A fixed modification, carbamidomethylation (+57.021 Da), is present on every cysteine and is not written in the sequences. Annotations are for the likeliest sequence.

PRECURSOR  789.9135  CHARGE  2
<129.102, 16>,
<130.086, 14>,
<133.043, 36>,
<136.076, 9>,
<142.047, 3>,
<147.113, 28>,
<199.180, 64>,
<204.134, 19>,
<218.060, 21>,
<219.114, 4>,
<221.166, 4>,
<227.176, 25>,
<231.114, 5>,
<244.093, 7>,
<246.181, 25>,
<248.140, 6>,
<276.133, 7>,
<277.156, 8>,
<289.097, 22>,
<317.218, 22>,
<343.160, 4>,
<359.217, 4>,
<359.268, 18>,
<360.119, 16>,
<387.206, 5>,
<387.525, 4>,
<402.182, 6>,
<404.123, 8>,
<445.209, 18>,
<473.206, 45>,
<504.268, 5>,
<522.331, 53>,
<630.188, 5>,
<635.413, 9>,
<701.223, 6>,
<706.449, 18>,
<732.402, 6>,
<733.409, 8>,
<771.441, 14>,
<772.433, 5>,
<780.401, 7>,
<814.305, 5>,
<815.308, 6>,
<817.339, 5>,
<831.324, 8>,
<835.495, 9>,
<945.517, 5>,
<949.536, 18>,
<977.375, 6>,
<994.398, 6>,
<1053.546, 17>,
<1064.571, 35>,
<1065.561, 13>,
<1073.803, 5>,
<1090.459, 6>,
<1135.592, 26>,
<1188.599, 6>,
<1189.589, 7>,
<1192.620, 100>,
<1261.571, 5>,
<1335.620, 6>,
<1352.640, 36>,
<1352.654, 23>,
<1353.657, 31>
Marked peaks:
147.113,y1 +K
246.181,y2 +V
359.268,y3 +L
522.331,y4 +Y
635.413,y5 +I
706.449,y6 +A
835.495,y7 +E
949.536,y8 +N
1064.571,y9 +D
1135.592,y10 +A
1192.620,y11 +G
1352.654,y12 +C
227.176,b2 +IL
387.206,b3 +C
129.102,y1-H2O
130.086,y1-NH3
1335.620,y12-NH3
199.180,a2
359.217,a3
218.060,int CG
244.093,int NE
277.156,int IY
289.097,int CGA
402.182,int LCGA
404.123,int CGAD
133.043,imm C(cam)
136.076,imm Y
1353.657,y12 M+1
Match: ILCGADNEAIYLVK
Confidence in the match: 99%
Error: +0.1 ppm
Matched intensity: 65%
Cleavages seen: 12 of 13
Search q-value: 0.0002
Taxon: Trichoplusia ni
Observed mass: 1577.812 Da

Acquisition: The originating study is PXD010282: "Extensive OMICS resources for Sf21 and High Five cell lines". The study's record names Spodoptera frugiperda and Trichoplusia ni. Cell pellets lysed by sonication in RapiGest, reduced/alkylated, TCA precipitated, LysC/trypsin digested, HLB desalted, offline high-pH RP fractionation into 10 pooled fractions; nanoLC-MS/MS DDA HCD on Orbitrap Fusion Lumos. The protease here was trypsin. Charge deconvolution was applied to those fragments whose charge was readable.